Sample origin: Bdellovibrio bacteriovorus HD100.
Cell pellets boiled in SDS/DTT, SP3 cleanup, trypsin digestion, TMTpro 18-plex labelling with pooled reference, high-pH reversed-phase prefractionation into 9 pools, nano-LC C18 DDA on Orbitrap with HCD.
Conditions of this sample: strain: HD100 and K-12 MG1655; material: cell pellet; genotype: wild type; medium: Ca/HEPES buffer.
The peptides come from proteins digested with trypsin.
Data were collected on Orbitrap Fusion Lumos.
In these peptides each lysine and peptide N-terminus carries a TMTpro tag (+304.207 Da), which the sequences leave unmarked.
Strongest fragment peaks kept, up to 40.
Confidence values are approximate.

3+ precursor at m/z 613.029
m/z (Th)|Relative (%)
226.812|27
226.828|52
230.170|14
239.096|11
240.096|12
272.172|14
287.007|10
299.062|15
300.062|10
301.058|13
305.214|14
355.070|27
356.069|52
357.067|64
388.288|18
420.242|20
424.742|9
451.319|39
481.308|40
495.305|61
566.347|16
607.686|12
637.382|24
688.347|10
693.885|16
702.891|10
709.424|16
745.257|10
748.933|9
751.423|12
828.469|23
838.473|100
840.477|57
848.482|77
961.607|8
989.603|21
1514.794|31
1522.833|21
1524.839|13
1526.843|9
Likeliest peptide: DKHPNADK
Est. probability: 99%
Modified residues: only the fixed ones
Backbone bonds with an ion: 6 of 7
Protein: Phenylalanine--tRNA ligase beta subunit (pheT, Q6MMJ1)
Residues: 57-64
Taxon: Bdellovibrio bacteriovorus
Neutral mass: 1836.065 Da
Fragment assignments: 451.319 y1, 566.347 y2, 637.382 y3, 751.423 y4, 848.482 y5, 424.742 y5²⁺, 709.424 y7²⁺, 420.242 b1, 989.603 b3, 495.305 b3²⁺, 693.885 b7²⁺, 961.607 a3, 305.214 cleaved tag